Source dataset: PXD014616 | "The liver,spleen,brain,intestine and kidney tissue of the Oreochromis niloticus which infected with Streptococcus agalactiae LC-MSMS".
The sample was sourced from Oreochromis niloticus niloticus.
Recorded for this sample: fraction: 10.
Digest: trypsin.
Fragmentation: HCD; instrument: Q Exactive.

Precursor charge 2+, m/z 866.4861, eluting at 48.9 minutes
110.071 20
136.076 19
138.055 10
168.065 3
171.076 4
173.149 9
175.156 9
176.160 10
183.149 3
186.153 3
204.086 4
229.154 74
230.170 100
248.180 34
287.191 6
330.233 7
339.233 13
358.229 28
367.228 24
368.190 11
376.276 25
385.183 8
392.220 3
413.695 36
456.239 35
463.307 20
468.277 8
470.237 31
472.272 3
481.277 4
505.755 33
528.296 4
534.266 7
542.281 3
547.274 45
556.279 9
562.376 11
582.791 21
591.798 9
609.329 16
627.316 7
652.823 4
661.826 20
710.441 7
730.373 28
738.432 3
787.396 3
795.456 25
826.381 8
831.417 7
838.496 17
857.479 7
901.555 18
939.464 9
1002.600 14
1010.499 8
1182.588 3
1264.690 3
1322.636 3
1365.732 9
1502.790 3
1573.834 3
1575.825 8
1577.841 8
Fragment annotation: 376.276 y1; 463.307 y2; 562.376 y3; 901.555 y6; 1002.600 y7; 1264.690 y9; 367.228 b1; 468.277 b2; 730.373 b4; 831.417 b5; 339.233 a1; 857.479 precursor-H2O 2+; 110.071 H immonium; 230.170 intact tag
Ranked matches:
1) (+229.16)-HTFDTPLEVSK(+229.16)	secure
Modified residues: a TMT 6/10/11-plex tag on the N-terminus and a TMT 6/10/11-plex tag on K11; Elemental formula: C73[13C]8H128N16[15N]2O23; Monoisotopic mass: 1730.9609 Da; Share of listed intensity explained: 32%; Backbone bonds with an ion: 7 of 10; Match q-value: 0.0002; Observed mass: 1730.958 Da